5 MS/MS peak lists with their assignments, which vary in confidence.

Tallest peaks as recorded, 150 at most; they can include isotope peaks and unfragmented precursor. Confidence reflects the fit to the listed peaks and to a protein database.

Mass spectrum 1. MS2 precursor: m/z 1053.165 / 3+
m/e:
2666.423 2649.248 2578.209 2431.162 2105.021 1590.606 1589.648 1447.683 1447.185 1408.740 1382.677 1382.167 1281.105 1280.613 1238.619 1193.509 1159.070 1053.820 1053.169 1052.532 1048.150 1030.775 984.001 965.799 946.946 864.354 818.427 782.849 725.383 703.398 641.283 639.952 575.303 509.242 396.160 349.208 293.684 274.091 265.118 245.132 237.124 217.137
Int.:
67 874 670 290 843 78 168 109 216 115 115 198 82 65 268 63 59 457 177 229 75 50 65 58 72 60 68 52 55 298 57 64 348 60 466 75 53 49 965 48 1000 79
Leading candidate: TYMLAFDVNDEKNWGLSVYADKPETTK with a sodium ion in place of a proton (+21.982 Da) (unlocalised) (uncertain)
Fragment matches:
349.208 y3
575.303 y5
703.398 y6
818.427 y7
1238.619 y11
1408.740 y13
2431.162 y21
2578.209 y22
2649.248 y23
1447.185 y25^2
265.118 b2
396.160 b3
509.242 b4
864.354 b7
1280.613 y22-18^2
237.124 a2
1053.169 precursor^3
217.137 int ML-28
245.132 int ML
1281.105 y22-18^2 iso1
1447.683 y25^2 iso1

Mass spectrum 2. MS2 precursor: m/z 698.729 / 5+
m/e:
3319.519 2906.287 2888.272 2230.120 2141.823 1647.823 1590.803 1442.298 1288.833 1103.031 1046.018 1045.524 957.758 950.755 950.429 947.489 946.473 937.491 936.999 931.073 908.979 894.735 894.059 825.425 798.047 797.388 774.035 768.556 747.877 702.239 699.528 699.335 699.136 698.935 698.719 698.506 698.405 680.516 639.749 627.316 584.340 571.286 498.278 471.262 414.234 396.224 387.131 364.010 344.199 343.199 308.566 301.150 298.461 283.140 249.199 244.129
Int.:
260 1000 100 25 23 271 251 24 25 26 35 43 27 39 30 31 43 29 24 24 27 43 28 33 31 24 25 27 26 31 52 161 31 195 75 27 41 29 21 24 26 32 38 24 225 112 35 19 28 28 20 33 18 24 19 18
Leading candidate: AVGDKLPEC(+57.02)EADDGC(+57.02)PK(+57.02)PPEIAHGYVEHSVR (outside chance) or AVGDKLPEC(+57.02)EADDGC(+57.02)PKPPEIAH(+57.02)GYVEHSVR (outside chance) or AVGDKLPEC(+57.02)EADDGC(+57.02)PKPPE(+57.02)IAHGYVEHSVR (outside chance)
Fragment matches, taking the likeliest candidate:
498.278 y4
627.316 y5
946.473 y8
1590.803 y14
936.999 y16^2
1045.524 y18^2
1103.031 y19^2
774.035 y20^3
894.059 y23^3
2906.287 y25
3319.519 y29
471.262 b5
584.340 b6
950.429 b17^2
344.199 y3-17
2888.272 y25-18
244.129 int DK
301.150 int GDK
387.131 int PEC(+57.02)
414.234 int GDKL
702.239 int PEC(+57.02)EAD
1046.018 y18^2 iso1

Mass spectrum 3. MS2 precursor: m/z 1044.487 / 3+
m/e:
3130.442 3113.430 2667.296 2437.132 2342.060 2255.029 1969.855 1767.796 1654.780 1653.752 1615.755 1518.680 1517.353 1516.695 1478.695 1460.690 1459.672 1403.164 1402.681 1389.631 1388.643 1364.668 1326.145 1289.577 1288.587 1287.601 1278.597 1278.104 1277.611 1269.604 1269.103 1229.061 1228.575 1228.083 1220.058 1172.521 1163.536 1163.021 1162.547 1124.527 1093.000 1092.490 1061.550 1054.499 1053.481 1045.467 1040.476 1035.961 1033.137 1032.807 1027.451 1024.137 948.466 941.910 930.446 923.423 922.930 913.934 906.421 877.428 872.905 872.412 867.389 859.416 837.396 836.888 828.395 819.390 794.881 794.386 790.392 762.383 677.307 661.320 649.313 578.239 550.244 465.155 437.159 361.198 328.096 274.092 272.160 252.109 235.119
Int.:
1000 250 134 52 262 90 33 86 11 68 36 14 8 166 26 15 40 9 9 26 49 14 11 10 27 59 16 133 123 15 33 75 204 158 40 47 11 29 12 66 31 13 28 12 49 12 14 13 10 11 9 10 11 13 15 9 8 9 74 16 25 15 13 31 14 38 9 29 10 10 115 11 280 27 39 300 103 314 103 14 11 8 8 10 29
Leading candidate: C(+39.99)SPHLVLSALTSDNHGATYAFSGTHYWR (favoured)
Fragment matches:
361.198 y2
661.320 y4
819.390 y6
906.421 y7
1053.481 y8
1124.527 y9
1287.601 y10
1388.643 y11
1459.672 y12
1516.695 y13
1653.752 y14
1767.796 y15
941.910 y16^2
1969.855 y17
1035.961 y18^2
1092.490 y19^2
2255.029 y20
2342.060 y21
1228.083 y22^2
1277.611 y23^2
2667.296 y24
1402.681 y25^2
328.096 b3
465.155 b4
578.239 b5
677.307 b6
790.392 b7
877.428 b8
948.466 b9
1061.550 b10
1478.695 b14
1615.755 b15
836.888 b16^2
872.412 b17^2
922.930 b18^2
1027.451 y18-17^2
1163.021 y21-17^2
2437.132 y22-18
1269.103 y23-17^2
859.416 b8-18
930.446 b9-18
1654.780 b16-18
913.934 b18-18^2
437.159 a4
550.244 a5
649.313 a6
235.119 int PH
252.109 int NH
272.160 int LSA
837.396 b16^2 iso1
923.423 b18^2 iso1
1093.000 y19^2 iso1
1228.575 y22^2 iso1
1269.604 y23-17^2 iso1
1278.104 y23^2 iso1
1278.597 y23^2 iso2

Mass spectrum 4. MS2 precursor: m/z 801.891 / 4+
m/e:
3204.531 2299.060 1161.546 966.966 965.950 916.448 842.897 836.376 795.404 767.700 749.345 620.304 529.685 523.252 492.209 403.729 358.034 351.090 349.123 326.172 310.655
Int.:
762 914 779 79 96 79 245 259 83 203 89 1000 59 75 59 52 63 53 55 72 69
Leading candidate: KKEVYM(+15.99)PSSIFQDDFVIPDISEPGTW(+31.99)K (outside chance)
Fragment matches:
523.252 y4
620.304 y5
310.655 y5^2
749.345 y6
836.376 y7
1161.546 y10
795.404 b6
842.897 b14^2
965.950 b16^2
3204.531 precursor
326.172 int IPD

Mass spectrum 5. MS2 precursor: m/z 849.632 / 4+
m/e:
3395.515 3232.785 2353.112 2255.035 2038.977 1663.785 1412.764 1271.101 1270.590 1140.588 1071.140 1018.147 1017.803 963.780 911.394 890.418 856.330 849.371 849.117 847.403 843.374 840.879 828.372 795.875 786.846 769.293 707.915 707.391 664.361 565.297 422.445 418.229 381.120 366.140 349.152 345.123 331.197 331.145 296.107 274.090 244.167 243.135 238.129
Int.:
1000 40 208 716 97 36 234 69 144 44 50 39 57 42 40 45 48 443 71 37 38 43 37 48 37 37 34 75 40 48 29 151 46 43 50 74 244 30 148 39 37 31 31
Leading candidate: SPC(+57.02)YGYQWVSEEHEEAHH(+57.02)TAYLVFSPSK (outside chance) or SPC(+57.02)YGYQWVSEEHEEAH(+57.02)HTAYLVFSPSK (outside chance) or SPC(+57.02)YGYQWVSEEH(+57.02)EEAHHTAYLVFSPSK (outside chance)
Fragment matches, taking the likeliest candidate:
331.197 y3
418.229 y4
565.297 y5
664.361 y6
2038.977 y17
2255.035 y19
1270.590 y21^2
847.403 y21^3
1017.803 y25^3
1071.140 y26^3
345.123 b3
856.330 b7
911.394 b22^3
3395.515 precursor
349.152 int GYQ
381.120 int C(+57.02)YG
769.293 int PC(+57.02)YGYQ
1271.101 y21^2 iso1

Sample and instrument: Sample from Homo sapiens. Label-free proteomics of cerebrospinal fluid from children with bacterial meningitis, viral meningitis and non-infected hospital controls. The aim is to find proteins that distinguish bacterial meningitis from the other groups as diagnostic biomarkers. Digestion was done with trypsin. Spectra from Q Exactive. Fragment peaks have been charge-reduced to 1+ wherever their charge could be determined.